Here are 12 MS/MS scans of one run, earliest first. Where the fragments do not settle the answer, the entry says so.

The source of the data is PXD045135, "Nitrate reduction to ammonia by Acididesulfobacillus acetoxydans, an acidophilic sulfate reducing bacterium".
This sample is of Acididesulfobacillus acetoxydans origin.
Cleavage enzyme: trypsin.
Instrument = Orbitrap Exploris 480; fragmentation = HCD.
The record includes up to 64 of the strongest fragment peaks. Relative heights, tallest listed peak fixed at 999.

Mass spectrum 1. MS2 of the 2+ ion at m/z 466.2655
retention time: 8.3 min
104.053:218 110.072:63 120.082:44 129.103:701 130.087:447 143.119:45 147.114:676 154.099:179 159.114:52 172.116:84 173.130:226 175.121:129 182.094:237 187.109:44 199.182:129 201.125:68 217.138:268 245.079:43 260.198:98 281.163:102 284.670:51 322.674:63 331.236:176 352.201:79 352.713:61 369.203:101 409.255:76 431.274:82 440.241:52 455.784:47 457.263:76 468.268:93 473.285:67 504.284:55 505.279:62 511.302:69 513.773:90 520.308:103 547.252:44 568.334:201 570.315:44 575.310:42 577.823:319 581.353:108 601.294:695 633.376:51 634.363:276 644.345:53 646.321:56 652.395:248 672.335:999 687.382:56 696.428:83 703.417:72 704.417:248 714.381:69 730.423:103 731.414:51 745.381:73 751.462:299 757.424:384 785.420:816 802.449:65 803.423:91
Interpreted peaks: 147.114: y1+, 260.198: y2+, 331.236: y3+, 575.310: y5+, 731.414: y6+, 201.125: b2+, 601.294: b5+, 672.335: b6+, 785.420: b7+, 129.103: y1-H2O+, 130.087: y1-NH3+, 714.381: y6-NH3+, 173.130: a2+, 644.345: a6+, 757.424: a7+, 457.263: p-H2O++, 245.079: int ED
Possible identities: {"SLREDALK": "99%"}
Mods: none
Theoretical neutral mass: 930.5134 Da
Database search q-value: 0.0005

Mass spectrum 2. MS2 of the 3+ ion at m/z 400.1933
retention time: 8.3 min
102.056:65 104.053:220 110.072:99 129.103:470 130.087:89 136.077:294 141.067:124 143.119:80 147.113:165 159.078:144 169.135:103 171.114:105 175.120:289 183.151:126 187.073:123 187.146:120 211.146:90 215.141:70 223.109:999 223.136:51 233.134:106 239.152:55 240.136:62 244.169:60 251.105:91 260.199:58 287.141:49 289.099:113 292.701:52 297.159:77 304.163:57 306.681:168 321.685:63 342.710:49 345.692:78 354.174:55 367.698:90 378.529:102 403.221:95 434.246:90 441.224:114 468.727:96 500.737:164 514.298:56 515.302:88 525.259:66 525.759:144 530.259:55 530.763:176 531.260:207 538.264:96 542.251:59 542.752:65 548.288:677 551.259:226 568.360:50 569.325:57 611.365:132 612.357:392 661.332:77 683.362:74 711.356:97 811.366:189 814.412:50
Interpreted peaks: 147.113: y1+, 811.366: y7+, 129.103: y1-H2O+, 130.087: y1-NH3+, 525.259: y9-H2O++, 525.759: y9-NH3++, 104.053: immonium M, 136.077: immonium Y
Possible identities: {"MQKPMDASYK": "60%"}

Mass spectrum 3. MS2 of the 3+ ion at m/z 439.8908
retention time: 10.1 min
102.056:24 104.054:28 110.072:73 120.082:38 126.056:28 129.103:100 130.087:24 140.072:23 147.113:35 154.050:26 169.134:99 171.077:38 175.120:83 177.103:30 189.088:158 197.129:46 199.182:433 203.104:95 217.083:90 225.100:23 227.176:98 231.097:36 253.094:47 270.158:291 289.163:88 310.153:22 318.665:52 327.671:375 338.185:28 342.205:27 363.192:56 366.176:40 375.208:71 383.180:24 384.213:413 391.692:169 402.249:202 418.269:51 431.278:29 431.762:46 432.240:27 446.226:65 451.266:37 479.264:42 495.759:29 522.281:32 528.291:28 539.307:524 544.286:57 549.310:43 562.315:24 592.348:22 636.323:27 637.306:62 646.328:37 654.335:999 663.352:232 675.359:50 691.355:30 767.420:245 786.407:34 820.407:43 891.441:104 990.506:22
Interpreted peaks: 175.120: y1+, 431.278: y4+, 562.315: y5+, 691.355: y6+, 820.407: y7+, 891.441: y8+, 446.226: y8++, 990.506: y9+, 495.759: y9++, 544.286: y10++, 363.192: y10+++, 231.097: b2+, 203.104: a2+, 102.056: immonium E, 104.054: immonium M
Possible identities: {"TEPVAEEMGKAR": "90%"}
Mods: none
Theoretical neutral mass: 1316.6395 Da
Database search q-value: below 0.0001

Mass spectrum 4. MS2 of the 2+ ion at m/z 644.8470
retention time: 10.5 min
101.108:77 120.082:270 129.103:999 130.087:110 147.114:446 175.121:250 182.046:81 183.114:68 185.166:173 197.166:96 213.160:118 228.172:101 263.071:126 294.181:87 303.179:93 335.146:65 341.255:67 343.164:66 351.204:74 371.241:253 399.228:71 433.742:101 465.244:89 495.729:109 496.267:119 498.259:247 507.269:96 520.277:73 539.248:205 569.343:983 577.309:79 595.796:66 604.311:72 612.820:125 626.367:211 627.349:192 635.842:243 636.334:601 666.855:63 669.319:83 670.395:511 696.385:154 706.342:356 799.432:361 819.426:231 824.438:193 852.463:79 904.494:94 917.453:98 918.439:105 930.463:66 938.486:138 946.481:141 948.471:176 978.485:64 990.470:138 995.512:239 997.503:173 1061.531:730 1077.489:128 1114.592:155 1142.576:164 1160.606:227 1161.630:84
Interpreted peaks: 147.114: y1+, 294.181: y2+, 351.204: y3+, 465.244: y4+, 978.485: y9+, 496.267: b5+, 696.385: b7+, 824.438: b8+, 938.486: b9+, 995.512: b10+, 498.259: b10++, 1142.576: b11+, 129.103: y1-H2O+, 130.087: y1-NH3+, 1114.592: y11-H2O+, 635.842: p-H2O++, 636.334: p-NH3++, 101.108: immonium K, 120.082: immonium F
Possible identities: {"RGPNASLQNGFK": "99%"}
Mods: none
Theoretical neutral mass: 1287.6684 Da
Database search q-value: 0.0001
Probably mixed in: AGVDM(+15.99)ETPTPVR, 2+, precursor 644.82. Ions: 175.121: y1+, 343.164: b4+, 371.241: y3+, 569.343: y5+, 670.395: y6+, 799.432: y7+

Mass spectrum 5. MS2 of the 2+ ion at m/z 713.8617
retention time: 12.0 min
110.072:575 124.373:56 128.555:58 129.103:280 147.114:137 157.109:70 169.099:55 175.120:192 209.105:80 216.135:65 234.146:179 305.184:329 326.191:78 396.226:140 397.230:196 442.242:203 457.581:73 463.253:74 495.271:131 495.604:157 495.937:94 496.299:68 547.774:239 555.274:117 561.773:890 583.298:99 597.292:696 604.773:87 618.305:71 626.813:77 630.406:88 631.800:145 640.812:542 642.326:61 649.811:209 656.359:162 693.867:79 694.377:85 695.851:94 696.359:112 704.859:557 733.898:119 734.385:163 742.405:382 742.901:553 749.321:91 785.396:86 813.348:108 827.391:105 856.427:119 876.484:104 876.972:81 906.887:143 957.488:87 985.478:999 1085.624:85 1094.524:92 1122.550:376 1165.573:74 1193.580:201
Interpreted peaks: 147.114: y1+, 234.146: y2+, 305.184: y3+, 442.242: y4+, 642.326: y6+, 656.359: b5+, 785.396: b6+, 856.427: b7+, 985.478: b8+, 1122.550: b9+, 561.773: b9++, 1193.580: b10+, 597.292: b10++, 640.812: b11++, 129.103: y1-H2O+, 216.135: y2-H2O+, 626.813: y11-H2O++, 631.800: b11-H2O++, 957.488: a8+, 704.859: p-H2O++, 209.105: int HA, 110.072: immonium H
Possible identities: {"RIAWEEAEHASK": "99%"}
Mods: none
Theoretical neutral mass: 1425.7001 Da
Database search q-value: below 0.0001

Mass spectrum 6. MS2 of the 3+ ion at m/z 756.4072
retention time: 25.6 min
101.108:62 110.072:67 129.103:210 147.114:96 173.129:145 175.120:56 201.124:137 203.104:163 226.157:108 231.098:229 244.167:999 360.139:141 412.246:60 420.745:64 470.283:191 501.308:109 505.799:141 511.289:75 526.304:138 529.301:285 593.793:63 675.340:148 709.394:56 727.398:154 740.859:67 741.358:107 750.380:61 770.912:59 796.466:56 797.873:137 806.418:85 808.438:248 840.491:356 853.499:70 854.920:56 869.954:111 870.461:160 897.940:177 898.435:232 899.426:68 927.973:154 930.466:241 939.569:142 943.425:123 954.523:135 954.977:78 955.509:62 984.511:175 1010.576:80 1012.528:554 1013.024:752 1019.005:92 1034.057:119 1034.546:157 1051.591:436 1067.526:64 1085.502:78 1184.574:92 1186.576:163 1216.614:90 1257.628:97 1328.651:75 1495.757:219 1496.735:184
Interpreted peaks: 175.120: y1+, 770.912: y14++, 806.418: y15++, 870.461: y16++, 927.973: y17++, 984.511: y18++, 1034.057: y19++, 201.124: b2+, 727.398: b7+, 709.394: b7-H2O+, 173.129: a2+, 110.072: immonium H
Possible identities: {"TVVLDQATGEFRIPNGSIGHR": "90%"}
Mods: none
Theoretical neutral mass: 2266.1818 Da
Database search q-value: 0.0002

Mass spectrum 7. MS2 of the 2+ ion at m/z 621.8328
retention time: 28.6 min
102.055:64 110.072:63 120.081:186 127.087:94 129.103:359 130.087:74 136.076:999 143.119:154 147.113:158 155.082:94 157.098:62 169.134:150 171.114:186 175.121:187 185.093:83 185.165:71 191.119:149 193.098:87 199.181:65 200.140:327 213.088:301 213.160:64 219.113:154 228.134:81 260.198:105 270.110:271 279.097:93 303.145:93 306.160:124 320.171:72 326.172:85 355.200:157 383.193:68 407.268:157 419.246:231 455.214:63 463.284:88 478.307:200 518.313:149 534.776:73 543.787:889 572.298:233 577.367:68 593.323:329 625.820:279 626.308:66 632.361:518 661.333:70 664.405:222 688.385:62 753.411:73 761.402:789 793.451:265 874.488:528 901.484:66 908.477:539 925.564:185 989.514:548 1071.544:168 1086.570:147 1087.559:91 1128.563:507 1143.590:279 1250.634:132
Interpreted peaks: 175.121: y1+, 306.160: y2+, 419.246: y3+, 518.313: y4+, 632.361: y5+, 761.402: y6+, 874.488: y7+, 989.514: y8+, 1086.570: y9+, 543.787: y9++, 1143.590: y10+, 572.298: y10++, 157.098: b2+, 129.103: a2+, 270.110: int GPD, 326.172: int PDL, 383.193: int GPDL, 455.214: int PDLE, 102.055: immonium E
Possible identities: {"VGPDLENVIMR": "99%"}
Mods: none
Theoretical neutral mass: 1241.6438 Da
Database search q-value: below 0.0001
Probably mixed in: LGYDESVAFLK, 2+, precursor 621.33. Ions: 147.113: y1+, 171.114: b2+, 260.198: y2+, 407.268: y3+, 478.307: y4+, 664.405: y6+, 793.451: y7+, 908.477: y8+, 1071.544: y9+, 1128.563: y10+

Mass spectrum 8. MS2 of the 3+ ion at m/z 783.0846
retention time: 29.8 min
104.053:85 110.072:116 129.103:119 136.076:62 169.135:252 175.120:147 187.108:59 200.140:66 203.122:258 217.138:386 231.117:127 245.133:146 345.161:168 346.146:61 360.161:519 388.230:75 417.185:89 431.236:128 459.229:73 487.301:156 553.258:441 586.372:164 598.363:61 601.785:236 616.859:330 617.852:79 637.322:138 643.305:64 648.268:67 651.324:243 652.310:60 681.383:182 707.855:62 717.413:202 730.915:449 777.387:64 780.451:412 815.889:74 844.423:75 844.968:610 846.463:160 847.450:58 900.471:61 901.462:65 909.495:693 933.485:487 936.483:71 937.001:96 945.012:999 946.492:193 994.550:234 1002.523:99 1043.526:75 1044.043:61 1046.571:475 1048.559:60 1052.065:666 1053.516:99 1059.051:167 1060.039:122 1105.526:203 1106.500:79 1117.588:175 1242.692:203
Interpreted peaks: 175.120: y1+, 616.859: y10++, 681.383: y11++, 730.915: y12++, 780.451: y13++, 844.968: y14++, 909.495: y15++, 945.012: y16++, 994.550: y17++, 1052.065: y18++, 1117.588: y19++, 245.133: b2+, 360.161: b3+, 459.229: b4+, 217.138: a2+, 431.236: a4+, 346.146: int MDV, 417.185: int MDVA, 104.053: immonium M, 110.072: immonium H
Possible identities: {"IMDVAEEVVEPIMHRPQVVR": "99%"}
Mods: none
Theoretical neutral mass: 2346.2188 Da
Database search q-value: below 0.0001
Probably mixed in: MVNIAMHGHNPVLSEMVVAAAR, 3+, precursor 783.07. Ions: 231.117: b2+, 345.161: b3+, 388.230: y4+, 487.301: y5+, 586.372: y6+, 717.413: y7+, 933.485: y9+, 1046.571: y10+, 1242.692: y12+

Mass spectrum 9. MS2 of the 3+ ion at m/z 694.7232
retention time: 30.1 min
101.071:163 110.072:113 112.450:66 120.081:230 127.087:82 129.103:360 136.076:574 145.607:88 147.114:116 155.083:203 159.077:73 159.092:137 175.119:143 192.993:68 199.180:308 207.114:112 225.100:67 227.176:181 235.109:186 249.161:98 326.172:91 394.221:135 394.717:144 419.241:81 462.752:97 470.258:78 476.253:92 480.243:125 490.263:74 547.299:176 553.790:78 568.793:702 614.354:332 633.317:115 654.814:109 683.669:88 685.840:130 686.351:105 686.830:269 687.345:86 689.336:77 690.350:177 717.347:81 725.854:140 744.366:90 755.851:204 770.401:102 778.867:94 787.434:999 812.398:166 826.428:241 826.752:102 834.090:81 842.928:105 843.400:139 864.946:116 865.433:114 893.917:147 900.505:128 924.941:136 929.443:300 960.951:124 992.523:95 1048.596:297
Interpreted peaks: 147.114: y1+, 476.253: y5+, 787.434: y8+, 394.221: y8++, 900.505: y9+, 614.354: b6+, 826.428: b8+, 470.258: b9++, 129.103: y1-H2O+, 770.401: y8-NH3+, 992.523: b10-H2O+, 547.299: b11-H2O++, 326.172: int PDL
Possible identities: {"SGKEIVPDLATALPTITNGGK": "90%"}
Mods: none
Theoretical neutral mass: 2081.1368 Da
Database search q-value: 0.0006

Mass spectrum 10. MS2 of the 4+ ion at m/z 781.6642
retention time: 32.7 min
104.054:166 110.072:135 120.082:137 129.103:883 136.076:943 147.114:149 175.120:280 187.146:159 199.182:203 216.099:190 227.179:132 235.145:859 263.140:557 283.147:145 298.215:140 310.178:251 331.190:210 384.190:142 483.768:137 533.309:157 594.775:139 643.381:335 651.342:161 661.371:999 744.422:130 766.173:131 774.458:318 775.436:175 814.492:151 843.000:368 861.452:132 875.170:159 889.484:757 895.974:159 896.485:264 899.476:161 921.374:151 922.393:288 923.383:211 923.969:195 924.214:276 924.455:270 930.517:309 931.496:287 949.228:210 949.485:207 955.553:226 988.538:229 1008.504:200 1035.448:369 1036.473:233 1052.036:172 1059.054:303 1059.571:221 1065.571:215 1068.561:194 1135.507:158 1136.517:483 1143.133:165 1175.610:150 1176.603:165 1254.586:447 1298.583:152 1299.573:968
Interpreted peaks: 175.120: y1+, 661.371: y5+, 331.190: y5++, 774.458: y6+, 889.484: y7+, 216.099: b2+, 483.768: b9++, 533.309: b10++, 930.517: b17++, 1068.561: b19++, 1175.610: b21++, 384.190: b4-H2O+, 104.054: immonium M, 120.082: immonium F
Possible identities: {"SQSVKPPELVIKPVQNDM(+15.99)EVDIPEFLR": "90%"}
Mods: oxidation on M18
Theoretical neutral mass: 3122.6322 Da
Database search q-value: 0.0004

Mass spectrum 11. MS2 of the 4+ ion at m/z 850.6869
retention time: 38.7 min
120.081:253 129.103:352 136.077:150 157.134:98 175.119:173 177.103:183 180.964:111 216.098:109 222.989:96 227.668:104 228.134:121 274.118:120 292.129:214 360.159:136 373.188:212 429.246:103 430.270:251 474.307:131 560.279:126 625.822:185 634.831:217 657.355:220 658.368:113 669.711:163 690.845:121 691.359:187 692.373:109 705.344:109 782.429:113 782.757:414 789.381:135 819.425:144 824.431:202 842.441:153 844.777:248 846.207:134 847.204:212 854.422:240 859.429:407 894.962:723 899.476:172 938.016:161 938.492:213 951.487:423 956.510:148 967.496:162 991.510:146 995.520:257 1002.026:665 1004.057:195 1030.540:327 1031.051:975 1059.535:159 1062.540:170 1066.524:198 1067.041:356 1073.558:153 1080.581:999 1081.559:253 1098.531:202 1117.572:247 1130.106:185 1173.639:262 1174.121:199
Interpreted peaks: 430.270: y4+, 859.429: y15++, 894.962: y16++, 951.487: y17++, 1002.026: y18++, 1066.524: y19++, 657.355: b6+, 899.476: b8+, 956.510: b9+, 129.103: y1-H2O+, 938.492: b9-H2O+, 120.081: immonium F
Possible identities: {"IPFDIALEGPNTETIAAMEEAERISRDPSVK": "90%"}
Mods: none
Theoretical neutral mass: 3398.7028 Da
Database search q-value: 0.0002

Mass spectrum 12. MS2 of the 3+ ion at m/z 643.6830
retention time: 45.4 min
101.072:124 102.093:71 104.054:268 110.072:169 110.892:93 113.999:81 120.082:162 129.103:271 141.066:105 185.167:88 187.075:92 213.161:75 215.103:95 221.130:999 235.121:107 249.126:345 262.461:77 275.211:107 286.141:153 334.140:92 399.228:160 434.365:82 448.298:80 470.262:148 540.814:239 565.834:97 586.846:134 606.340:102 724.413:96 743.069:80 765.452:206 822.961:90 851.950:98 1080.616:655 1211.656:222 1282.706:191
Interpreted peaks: 275.211: y2+, 765.452: y6+, 1080.616: y9+, 540.814: y9++, 1211.656: y10+, 606.340: y10++, 1282.706: y11+, 249.126: b2+, 129.103: y1-H2O+, 221.130: a2+, 185.167: int VI-CO, 187.075: int AD, 213.161: int VI, 215.103: int DV, 286.141: int ADV, 399.228: int ADVI, 104.054: immonium M, 120.082: immonium F
Possible identities: {"TFADVIAMPFAYIVDKK": "90%"}
Mods: none
Theoretical neutral mass: 1928.0118 Da
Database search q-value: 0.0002